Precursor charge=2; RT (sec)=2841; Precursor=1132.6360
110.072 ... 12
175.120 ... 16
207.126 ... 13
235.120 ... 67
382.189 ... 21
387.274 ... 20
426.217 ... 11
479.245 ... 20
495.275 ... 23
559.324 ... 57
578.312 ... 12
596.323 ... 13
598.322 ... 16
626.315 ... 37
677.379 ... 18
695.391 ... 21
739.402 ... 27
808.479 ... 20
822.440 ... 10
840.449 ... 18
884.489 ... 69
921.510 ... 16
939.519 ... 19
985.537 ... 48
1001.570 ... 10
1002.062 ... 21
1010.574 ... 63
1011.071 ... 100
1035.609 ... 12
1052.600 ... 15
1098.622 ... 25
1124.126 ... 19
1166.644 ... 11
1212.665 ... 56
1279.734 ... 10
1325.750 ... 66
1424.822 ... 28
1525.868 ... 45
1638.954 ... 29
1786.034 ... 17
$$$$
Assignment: LMPHFLTVLNLTPLDGDLVR (prob. 0.99)
Elemental formula: C104H170N26O28S
Calculated mass: 2263.2399 Da
Precursor error: +7.8 ppm
Matched intensity: 94%
Cleavages seen: 13 of 19
Protein match: Glycine--tRNA ligase beta subunit (glyS, Q72AU3)
Order taken from the database: L1-M2, P3-H4, P13-D15, G16-D17, L18-V19
Peak assignments: 1011.071 y18^2+i | 884.489 y8 | 235.120 internal PH | 1325.750 y12 | 1010.574 y18^2 | 559.324 y5 | 1212.665 y11 | 985.537 y9 | 1525.868 y14 | 626.315 b5 | 1638.954 y15 | 1424.822 y13 | 739.402 b6 | 1098.622 y10 | 495.275 internal PHFL | 1002.062 y18-NH3^2 | 382.189 internal PHF | 695.391 internal PHFLTV | 387.274 y3 | 479.245 b4 | 939.519 b8 | 1124.126 prec-NH3^2 | 840.449 b7 | 1786.034 y16 | 175.120 y1 | 921.510 b8-H2O | 598.322 y11-NH3^2 | 1052.600 b9 | 207.126 internal PH-CO | 596.323 internal PHFLT | 110.072 imm. H | 1166.644 b10 | 1001.570 y18-H2O^2 | 1279.734 b11 | 822.440 b7-H2O

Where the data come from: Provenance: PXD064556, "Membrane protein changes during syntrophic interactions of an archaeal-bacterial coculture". Species listed for the study: Nitratidesulfovibrio vulgaris str. Hildenborough and Methanococcus maripaludis S2. Sample conditions: material: whole cells; medium: CCMA medium, anaerobic, 37 °C; time: stationary phase. Proteolysis was carried out with trypsin. Spectra from Orbitrap Exploris 480, fragmentation method HCD.